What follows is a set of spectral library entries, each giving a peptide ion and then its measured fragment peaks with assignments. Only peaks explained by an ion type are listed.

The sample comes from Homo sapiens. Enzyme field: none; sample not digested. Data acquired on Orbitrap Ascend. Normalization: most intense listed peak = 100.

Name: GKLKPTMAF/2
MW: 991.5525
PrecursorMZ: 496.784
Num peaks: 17
120.081 54 imm. F
166.086 68 y1
169.097 6 b2-NH3
186.124 33 b2
237.123 33 y2
242.187 9 int KL
281.197 12 b3-H2O
299.208 15 b3
401.187 14 int PTMA
405.239 7 b8-H2O 2+
427.302 12 b4
566.264 29 y5
694.358 19 y6
756.445 41 b7
807.443 52 y7
827.482 100 b8
992.560 63 p
How sure: 0.99